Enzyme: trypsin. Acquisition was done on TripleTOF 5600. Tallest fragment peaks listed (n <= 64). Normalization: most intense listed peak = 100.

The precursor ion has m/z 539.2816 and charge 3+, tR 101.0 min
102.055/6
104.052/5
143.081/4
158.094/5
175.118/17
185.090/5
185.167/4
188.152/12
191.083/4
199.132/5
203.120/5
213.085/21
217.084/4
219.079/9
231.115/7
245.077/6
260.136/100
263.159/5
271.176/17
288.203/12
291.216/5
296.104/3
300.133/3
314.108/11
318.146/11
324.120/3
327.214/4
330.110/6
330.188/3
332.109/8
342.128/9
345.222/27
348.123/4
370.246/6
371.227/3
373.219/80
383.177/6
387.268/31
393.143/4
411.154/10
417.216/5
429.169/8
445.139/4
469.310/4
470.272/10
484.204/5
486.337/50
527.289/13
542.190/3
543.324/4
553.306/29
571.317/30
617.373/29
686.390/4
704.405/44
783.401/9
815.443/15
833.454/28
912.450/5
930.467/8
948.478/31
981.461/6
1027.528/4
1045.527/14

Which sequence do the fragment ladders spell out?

Precursor m/z = 539.2816, charge = 3+, neutral mass = 1614.823 Da.

y ions in order from the C-terminus, measured from water plus a proton (19.018):
y1 175.118: +156.100 = R
y2 288.203: +113.085 = L/I
y3 387.268: +99.065 = V
y4 486.337: +99.069 = V
y5 617.373: +131.036 = M
y6 704.405: +87.032 = S
y7 833.454: +129.049 = E
y8 948.478: +115.024 = D
y9 1045.527: +97.049 = P
What remains between the final y ion and the whole peptide (MH+)? 570.30 = a stretch that the mass alone does not identify

b-ion ladder, read starting at the N-terminus, from a single proton (1.007):
b1 260.136: +259.129 = D with the terminal +144.10
b2 373.219: +113.083 = L/I
b3 470.272: +97.053 = P
b4 571.317: +101.045 = T
b6 783.401: +212.084 = tentatively D + P, order unknown
b7 912.450: +129.049 = E

For the matched peptide, (itraq4)-DIPTPDESMVVIR, the calculated mass is 1614.841 Da. Caveat: nothing in these steps tells L from I.

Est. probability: 0.99
Ion assignments: 102.055 imm E | 104.052 imm M | 158.094 y1-NH3 | 175.118 y1 | 185.090 PD-CO internal | 191.083 SM-CO internal | 203.120 MV-CO internal | 213.085 PD internal | 219.079 SM internal | 231.115 MV internal | 245.077 DE internal | 260.136 b1 | 271.176 y2-NH3 | 288.203 y2 | 318.146 SMV internal | 324.120 PDE-H2O internal | 330.110 ESM-H2O internal | 332.109 DES internal | 342.128 PDE internal | 345.222 a2 | 348.123 ESM internal | 370.246 y3-NH3 | 373.219 b2 | 387.268 y3 | 417.216 SMVV internal | 469.310 y4-NH3 | 470.272 b3 | 486.337 y4 | 543.324 a4 | 553.306 b4-H2O | 571.317 b4 | 617.373 y5 | 686.390 y6-H2O | 704.405 y6 | 783.401 b6 | 815.443 y7-H2O | 833.454 y7 | 912.450 b7 | 930.467 y8-H2O | 948.478 y8 | 981.461 b8-H2O | 1027.528 y9-H2O | 1045.527 y9